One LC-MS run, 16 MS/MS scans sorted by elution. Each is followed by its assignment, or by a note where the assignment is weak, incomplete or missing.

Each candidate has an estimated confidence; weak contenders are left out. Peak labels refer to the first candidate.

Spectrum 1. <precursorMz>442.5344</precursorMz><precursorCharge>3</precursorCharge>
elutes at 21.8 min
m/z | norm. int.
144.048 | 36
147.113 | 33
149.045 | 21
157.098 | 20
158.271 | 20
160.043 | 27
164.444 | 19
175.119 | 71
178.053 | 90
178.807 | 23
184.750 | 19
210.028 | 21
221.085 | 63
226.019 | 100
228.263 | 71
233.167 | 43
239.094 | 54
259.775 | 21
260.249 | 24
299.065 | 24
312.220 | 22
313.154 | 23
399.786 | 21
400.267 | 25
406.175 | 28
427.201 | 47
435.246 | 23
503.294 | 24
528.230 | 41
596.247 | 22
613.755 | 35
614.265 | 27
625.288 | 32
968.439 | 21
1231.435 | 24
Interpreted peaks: 157.098 is b2 | 175.119 is y1 | 427.201 is y6 2+ | 528.230 is y8 2+ | 613.755 is y10 2+ | 968.439 is y7
Sequences that fit:
1. VGNSDSYH[+57.0215]YAR [favoured]
Neutral mass: 1324.581 Da

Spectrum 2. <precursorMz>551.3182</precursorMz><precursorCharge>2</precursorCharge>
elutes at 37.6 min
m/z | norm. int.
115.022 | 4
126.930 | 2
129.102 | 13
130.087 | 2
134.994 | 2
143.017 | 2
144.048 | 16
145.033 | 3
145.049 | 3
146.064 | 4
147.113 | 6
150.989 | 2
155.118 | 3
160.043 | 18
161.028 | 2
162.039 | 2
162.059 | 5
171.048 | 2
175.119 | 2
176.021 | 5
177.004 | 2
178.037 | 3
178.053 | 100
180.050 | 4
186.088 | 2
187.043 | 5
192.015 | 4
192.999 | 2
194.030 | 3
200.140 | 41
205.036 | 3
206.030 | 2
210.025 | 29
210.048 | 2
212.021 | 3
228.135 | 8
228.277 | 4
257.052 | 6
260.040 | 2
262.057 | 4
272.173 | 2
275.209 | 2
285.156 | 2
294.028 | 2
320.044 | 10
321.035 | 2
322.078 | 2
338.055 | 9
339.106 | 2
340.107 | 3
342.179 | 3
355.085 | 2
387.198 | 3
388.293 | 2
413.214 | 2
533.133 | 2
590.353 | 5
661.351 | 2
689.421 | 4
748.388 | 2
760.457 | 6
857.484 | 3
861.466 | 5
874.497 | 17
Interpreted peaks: 129.102 is y1-H2O | 130.087 is y1-NH3 | 147.113 is y1 | 200.140 is a2 | 228.135 is b2 | 275.209 is y2 | 285.156 is int(NAV) | 342.179 is b3 | 388.293 is y3 | 413.214 is b4 | 590.353 is y5 | 689.421 is y6 | 760.457 is y7 | 857.484 is y8-NH3 | 874.497 is y8
Sequences that fit:
1. [+57.0215]-GLNAVSDLKK [favoured]
Neutral mass: 1100.622 Da

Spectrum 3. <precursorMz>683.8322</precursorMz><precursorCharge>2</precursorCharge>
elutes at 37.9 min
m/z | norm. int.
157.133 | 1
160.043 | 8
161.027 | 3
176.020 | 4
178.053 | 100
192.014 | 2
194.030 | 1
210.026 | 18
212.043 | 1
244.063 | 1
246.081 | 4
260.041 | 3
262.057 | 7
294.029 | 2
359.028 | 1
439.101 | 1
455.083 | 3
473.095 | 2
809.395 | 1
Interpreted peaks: 157.133 is a2 | 809.395 is y6
Sequences that fit:
1. AIC[+57.0215]NVNGK[+43.0058]EYR [outside chance]
Neutral mass: 1365.650 Da

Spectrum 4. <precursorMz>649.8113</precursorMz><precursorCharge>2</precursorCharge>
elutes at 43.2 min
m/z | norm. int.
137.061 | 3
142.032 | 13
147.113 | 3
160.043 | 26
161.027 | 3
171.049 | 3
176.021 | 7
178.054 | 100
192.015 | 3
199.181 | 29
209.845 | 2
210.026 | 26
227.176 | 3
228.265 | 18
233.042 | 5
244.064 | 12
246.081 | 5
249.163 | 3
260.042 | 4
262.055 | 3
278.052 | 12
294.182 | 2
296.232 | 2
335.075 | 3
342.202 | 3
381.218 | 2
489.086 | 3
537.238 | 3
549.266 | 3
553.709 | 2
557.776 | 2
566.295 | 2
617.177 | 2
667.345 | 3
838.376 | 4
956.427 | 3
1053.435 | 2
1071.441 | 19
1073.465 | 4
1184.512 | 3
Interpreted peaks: 147.113 is y1 | 199.181 is a2 | 227.176 is b2 | 294.182 is y2 | 342.202 is b3 | 381.218 is y3 | 549.266 is y5-NH3 | 566.295 is y5 | 667.345 is y6 | 956.427 is y8 | 1053.435 is y9-H2O | 1071.441 is y9 | 1184.512 is y10
Sequences that fit:
1. IIDEC[+57.0215]TQGSFK as its M+1 isotope [secure]
From protein: Carboxypeptidase Q (LOC112467918, A0A6J1RIK7)
Neutral mass: 1297.608 Da (M+1 peak)

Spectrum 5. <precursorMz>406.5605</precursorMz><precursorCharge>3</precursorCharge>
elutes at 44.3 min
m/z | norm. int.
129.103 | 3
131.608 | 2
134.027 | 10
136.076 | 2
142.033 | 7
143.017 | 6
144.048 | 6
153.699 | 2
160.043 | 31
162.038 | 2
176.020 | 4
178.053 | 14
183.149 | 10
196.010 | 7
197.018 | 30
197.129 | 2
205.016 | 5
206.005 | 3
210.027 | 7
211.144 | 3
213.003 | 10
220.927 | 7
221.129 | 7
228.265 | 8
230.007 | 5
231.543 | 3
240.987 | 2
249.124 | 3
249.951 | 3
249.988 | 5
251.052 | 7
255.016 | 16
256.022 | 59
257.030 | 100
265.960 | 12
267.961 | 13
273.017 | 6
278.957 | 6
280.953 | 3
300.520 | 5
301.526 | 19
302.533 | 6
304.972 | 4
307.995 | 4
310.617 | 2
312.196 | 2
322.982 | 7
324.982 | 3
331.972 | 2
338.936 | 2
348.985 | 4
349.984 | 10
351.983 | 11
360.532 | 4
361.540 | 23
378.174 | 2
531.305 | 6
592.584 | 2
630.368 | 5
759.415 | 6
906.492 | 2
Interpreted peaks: 129.103 is y1-H2O | 183.149 is a2 | 211.144 is b2 | 312.196 is b3 | 531.305 is y4 | 630.368 is y5 | 759.415 is y6 | 906.492 is y7
Sequences that fit:
1. PITFEVNNRK [favoured]
Neutral mass: 1216.660 Da

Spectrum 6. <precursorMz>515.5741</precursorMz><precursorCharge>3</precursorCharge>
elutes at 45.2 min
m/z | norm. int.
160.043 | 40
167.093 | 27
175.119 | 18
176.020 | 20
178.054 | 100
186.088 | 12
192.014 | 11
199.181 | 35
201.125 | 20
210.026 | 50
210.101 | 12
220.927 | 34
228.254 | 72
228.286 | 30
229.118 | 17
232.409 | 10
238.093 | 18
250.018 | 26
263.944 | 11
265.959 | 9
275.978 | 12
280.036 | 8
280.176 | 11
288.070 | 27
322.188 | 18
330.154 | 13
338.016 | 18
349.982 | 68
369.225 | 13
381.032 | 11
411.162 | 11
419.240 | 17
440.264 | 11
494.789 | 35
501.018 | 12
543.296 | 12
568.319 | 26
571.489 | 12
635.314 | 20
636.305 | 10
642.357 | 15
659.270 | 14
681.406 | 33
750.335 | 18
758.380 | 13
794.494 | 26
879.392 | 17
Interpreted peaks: 175.119 is y1 | 199.181 is a2 | 322.188 is y2 | 635.314 is y5 | 659.270 is y11 2+ | 750.335 is y6 | 879.392 is y7
Sequences that fit:
1. LIDEGHEDSPEFR as its M+1 isotope [probable]
Neutral mass: 1543.700 Da (M+1 peak)

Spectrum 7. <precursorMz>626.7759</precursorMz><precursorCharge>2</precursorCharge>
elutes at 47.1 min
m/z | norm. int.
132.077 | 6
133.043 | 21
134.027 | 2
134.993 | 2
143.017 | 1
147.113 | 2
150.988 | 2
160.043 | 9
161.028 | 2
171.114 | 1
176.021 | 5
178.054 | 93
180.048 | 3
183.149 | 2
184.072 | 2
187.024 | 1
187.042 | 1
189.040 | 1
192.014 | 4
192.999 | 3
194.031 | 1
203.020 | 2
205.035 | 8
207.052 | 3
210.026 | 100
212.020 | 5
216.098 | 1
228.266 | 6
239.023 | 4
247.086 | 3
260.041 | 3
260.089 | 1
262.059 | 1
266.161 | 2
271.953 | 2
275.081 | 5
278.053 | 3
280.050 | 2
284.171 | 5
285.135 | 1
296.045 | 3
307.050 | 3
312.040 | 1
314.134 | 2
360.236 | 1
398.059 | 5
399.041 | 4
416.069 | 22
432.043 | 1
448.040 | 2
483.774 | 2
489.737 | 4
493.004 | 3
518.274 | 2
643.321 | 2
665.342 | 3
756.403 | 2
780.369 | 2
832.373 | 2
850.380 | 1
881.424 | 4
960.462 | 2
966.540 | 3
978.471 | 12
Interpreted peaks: 133.043 is immonium C(cam) | 147.113 is y1 | 247.086 is a3 | 266.161 is y2-H2O | 275.081 is b3 | 284.171 is y2 | 489.737 is y8 2+ | 518.274 is y4 | 665.342 is y5 | 780.369 is y6 | 881.424 is y7 | 960.462 is y8-H2O | 978.471 is y8
Sequences that fit:
1. GGC[+57.0215]PTDFSFHK [probable]
Precursor error: +2.4 ppm
Neutral mass: 1251.537 Da
Specificity: one end was not made by the enzyme

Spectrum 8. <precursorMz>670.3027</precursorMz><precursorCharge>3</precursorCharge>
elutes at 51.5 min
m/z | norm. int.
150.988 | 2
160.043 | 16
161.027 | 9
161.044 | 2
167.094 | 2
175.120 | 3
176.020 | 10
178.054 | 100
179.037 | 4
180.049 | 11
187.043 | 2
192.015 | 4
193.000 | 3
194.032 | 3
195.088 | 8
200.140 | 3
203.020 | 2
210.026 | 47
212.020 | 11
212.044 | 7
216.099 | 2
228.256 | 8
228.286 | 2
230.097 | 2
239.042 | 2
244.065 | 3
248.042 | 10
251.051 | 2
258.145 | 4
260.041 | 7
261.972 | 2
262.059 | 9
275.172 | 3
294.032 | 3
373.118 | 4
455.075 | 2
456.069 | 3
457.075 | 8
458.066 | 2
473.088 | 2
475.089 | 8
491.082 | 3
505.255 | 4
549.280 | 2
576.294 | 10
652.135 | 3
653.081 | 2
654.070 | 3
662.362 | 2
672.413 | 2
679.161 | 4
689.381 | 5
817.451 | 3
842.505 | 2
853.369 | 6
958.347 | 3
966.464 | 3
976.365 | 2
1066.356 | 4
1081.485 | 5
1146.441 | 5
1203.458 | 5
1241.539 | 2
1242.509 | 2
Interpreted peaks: 175.120 is y1 | 505.255 is y4 | 576.294 is y5 | 689.381 is y6 | 958.347 is b9-H2O | 976.365 is b9
Sequences that fit:
1. EFDHTSDGSSQQLAGC[+57.0215]LR as its M+1 isotope [probable]
From protein: Protein ERGIC-53 (LOC112454718, A0A6J1PST2)
Neutral mass: 2007.886 Da (M+1 peak)

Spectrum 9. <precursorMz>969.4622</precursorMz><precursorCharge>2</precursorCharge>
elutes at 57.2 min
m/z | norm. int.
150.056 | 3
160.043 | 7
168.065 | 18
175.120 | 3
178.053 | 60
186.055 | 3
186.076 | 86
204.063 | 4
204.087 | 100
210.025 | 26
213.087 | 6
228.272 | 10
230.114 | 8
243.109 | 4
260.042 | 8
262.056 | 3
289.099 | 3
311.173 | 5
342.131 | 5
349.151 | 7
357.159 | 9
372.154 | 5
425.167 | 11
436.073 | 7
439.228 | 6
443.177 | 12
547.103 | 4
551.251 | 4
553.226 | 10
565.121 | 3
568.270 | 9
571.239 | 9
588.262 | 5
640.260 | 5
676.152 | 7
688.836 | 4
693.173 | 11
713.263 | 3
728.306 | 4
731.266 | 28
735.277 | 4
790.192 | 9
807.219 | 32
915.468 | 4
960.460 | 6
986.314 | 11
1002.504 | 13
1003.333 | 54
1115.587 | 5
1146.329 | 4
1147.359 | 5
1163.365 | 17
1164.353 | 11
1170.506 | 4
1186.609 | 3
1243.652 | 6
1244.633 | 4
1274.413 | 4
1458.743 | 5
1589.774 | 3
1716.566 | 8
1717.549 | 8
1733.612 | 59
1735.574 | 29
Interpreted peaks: 175.120 is y1 | 349.151 is b3 | 735.277 is b7-NH3 | 915.468 is y8 | 960.460 is p-H2O 2+ | 1002.504 is y9 | 1115.587 is y10 | 1186.609 is y11 | 1243.652 is y12 | 1458.743 is y14 | 1589.774 is y15
Sequences that fit:
1. QGYMTNGAISNNAEAIQR [probable]
Precursor error: +1.9 ppm
Neutral mass: 1936.910 Da
Specificity: one end was not made by the enzyme

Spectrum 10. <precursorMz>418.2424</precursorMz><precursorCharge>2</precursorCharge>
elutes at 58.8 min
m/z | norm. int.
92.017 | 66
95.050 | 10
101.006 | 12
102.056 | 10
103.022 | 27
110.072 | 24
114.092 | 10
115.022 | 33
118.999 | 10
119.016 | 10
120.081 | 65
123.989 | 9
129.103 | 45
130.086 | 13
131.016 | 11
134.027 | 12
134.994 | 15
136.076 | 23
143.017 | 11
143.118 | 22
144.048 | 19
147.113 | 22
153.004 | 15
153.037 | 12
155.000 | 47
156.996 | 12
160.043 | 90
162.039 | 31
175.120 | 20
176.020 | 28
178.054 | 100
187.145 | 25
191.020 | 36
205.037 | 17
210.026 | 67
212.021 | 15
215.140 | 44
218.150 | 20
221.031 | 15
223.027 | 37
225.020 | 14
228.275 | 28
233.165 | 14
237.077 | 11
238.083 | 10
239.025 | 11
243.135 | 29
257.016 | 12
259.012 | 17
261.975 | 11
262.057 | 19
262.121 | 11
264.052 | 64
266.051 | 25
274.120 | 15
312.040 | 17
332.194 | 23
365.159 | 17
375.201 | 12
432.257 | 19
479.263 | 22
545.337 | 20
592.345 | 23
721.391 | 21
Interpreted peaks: 102.056 is immonium E | 120.081 is immonium F | 129.103 is y1-H2O | 130.086 is y1-NH3 | 147.113 is y1 | 215.140 is a2 | 218.150 is y2 | 243.135 is b2 | 332.194 is y3 | 479.263 is y4 | 592.345 is y5 | 721.391 is y6
Sequences that fit:
1. IEIFNAK as its M+1 isotope [probable]
Neutral mass: 834.470 Da (M+1 peak)

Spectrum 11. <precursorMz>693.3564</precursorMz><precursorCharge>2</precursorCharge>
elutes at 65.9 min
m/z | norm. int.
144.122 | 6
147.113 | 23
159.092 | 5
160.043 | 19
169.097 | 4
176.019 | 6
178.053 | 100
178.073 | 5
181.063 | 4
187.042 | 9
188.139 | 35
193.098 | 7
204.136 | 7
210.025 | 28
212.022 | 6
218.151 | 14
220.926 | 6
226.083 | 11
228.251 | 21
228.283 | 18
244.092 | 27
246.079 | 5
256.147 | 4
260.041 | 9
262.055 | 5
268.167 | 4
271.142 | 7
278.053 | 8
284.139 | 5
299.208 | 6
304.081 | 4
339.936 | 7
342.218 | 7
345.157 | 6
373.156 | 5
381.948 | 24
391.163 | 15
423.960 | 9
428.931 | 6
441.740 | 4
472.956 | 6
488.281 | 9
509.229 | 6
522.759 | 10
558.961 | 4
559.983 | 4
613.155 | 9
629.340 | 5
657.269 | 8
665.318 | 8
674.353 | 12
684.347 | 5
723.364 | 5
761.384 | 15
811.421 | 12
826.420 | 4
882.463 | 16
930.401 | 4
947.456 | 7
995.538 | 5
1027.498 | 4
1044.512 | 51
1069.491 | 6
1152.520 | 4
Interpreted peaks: 147.113 is y1 | 159.092 is immonium W | 218.151 is y2 | 226.083 is b2-H2O | 244.092 is b2 | 271.142 is int(NGV) | 299.208 is y3-H2O | 373.156 is b3-H2O | 391.163 is b3 | 441.740 is y8 2+ | 488.281 is y5 | 509.229 is int(AHWN) | 674.353 is y6 | 684.347 is p-H2O 2+ | 811.421 is y7 | 882.463 is y8 | 995.538 is y9 | 1069.491 is b9
Sequences that fit:
1. Q[+0.9840]NFIAHWNGVAK [favoured]
2. QN[+0.9840]FIAHWNGVAK [outside chance]
Neutral mass: 1384.698 Da

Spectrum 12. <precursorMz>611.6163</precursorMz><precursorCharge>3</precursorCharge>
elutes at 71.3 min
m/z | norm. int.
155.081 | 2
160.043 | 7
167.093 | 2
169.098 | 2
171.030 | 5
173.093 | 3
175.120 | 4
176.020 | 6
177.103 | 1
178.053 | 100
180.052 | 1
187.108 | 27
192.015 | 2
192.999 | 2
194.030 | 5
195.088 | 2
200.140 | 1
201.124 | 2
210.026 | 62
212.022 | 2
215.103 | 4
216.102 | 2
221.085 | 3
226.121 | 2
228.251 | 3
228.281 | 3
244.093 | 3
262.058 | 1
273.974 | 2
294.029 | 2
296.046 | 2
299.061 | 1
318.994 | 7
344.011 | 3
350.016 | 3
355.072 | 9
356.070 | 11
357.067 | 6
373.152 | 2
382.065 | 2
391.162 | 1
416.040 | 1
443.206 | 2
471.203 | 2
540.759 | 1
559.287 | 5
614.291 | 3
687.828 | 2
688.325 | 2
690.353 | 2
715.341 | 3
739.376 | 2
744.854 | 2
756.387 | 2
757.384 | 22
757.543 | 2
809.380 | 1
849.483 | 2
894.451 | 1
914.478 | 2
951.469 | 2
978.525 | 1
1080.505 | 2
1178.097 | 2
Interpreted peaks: 175.120 is y1 | 187.108 is a2 | 215.103 is b2 | 373.152 is int(ENF-H2O) | 391.162 is int(ENF) | 471.203 is int(FEGH) | 540.759 is y10 2+ | 559.287 is y5 | 614.291 is y11 2+ | 687.828 is y12 2+ | 688.325 is y12 2+ isotope | 739.376 is y7-H2O | 744.854 is y13 2+ | 757.384 is y7 | 809.380 is y14 2+ | 894.451 is y8 | 951.469 is y9 | 1080.505 is y10
Sequences that fit:
1. DVENFFEGHPTPGTER as its M+1 isotope [secure]
Neutral mass: 1831.827 Da (M+1 peak)

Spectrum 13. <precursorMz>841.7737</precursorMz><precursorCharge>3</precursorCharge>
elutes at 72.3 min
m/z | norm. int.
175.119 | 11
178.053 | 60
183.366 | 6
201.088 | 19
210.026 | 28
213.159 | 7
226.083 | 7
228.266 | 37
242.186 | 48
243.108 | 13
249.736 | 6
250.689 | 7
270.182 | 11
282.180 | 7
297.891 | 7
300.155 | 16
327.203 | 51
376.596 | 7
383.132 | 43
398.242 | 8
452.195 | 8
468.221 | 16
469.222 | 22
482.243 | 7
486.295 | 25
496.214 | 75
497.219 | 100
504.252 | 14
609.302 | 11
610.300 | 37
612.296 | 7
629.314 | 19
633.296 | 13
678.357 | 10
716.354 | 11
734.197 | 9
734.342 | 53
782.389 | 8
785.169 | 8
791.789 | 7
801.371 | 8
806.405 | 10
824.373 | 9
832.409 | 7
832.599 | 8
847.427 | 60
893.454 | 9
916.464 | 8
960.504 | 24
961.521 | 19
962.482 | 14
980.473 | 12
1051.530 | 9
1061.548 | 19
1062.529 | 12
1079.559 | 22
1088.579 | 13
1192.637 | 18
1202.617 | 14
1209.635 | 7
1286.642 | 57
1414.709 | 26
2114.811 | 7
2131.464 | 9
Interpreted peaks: 175.119 is y1 | 201.088 is b2 | 270.182 is int(VLG) | 300.155 is b3 | 504.252 is y4 | 633.296 is y5 | 678.357 is b7 | 734.342 is y6 | 806.405 is b8 | 847.427 is y7 | 893.454 is b9 | 960.504 is y8 | 962.482 is b10-H2O | 980.473 is b10 | 1061.548 is b11-H2O | 1062.529 is b11-NH3 | 1079.559 is b11 | 1088.579 is y9 | 1192.637 is b12 | 1202.617 is y10
Sequences that fit:
1. AEVLGAHQSSVLQNQLLTENSQR as its M+1 isotope [secure]
From protein: Uncharacterized protein LOC112460921 isoform X1 (LOC112460921, A0A6J1QGY0)
Neutral mass: 2522.299 Da (M+1 peak)

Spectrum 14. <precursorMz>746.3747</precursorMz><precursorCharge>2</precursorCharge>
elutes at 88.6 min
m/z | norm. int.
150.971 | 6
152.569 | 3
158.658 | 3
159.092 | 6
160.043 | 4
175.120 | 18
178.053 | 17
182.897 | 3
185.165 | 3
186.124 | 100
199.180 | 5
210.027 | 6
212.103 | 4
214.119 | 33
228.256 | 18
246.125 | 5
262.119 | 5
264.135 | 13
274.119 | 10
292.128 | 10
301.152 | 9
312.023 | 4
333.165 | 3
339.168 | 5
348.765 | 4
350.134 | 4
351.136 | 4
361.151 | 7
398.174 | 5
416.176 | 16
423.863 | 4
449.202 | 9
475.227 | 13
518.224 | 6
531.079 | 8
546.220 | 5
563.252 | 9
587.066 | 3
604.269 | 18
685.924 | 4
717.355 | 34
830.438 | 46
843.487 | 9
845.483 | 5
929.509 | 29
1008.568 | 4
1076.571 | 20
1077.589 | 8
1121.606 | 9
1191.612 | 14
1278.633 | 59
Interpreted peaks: 175.120 is y1 | 186.124 is a2 | 214.119 is b2 | 301.152 is b3 | 350.134 is int(SDF) | 398.174 is b4-H2O | 416.176 is b4 | 449.202 is int(VSDF) | 475.227 is y4 | 563.252 is b5 | 604.269 is y5 | 717.355 is y6 | 830.438 is y7 | 929.509 is y8 | 1076.571 is y9 | 1191.612 is y10 | 1278.633 is y11
Sequences that fit:
1. [+57.0215]-GVSDFVILEANDR [uncertain]
Neutral mass: 1490.735 Da

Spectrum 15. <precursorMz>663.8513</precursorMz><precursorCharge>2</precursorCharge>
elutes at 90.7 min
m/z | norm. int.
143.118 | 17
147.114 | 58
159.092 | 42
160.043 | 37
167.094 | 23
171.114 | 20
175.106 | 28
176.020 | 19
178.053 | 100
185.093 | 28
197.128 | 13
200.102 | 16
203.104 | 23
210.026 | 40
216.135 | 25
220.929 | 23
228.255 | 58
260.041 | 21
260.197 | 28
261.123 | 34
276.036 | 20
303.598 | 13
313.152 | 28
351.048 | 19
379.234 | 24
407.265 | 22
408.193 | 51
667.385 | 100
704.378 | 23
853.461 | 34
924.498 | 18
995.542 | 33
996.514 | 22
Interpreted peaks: 147.114 is y1 | 159.092 is immonium W | 175.106 is a2 | 185.093 is b2-H2O | 200.102 is int(QA) | 203.104 is b2 | 260.197 is y2 | 261.123 is int(PY) | 313.152 is b3-H2O | 407.265 is y3 | 408.193 is int(PYF) | 667.385 is y5 | 853.461 is y6 | 924.498 is y7 | 995.542 is y8
Sequences that fit:
1. TTQAAWPYFIK as its M+1 isotope [secure]
Neutral mass: 1325.688 Da (M+1 peak)

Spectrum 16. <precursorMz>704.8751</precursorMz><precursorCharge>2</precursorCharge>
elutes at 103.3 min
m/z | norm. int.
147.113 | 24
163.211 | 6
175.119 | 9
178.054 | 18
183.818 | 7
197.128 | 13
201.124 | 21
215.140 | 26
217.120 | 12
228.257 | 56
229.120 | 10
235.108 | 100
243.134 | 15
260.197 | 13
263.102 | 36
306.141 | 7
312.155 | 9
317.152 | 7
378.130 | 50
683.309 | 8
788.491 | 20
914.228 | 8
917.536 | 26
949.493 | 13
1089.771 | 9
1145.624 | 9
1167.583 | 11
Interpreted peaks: 147.113 is y1 | 201.124 is int(DL-CO) | 215.140 is int(LE-CO) | 229.120 is int(DL) | 235.108 is a2 | 243.134 is int(LE) | 260.197 is y2 | 263.102 is b2 | 378.130 is b3 | 788.491 is y7 | 917.536 is y8 | 1145.624 is y10
Sequences that fit:
1. DFDLESTNLLLK as its M+1 isotope [secure]
Neutral mass: 1407.736 Da (M+1 peak)

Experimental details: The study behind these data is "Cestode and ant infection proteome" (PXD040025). This sample is of Temnothorax nylanderi origin. The proteins were cleaved with trypsin. Spectra from Q Exactive HF, fragmentation method HCD.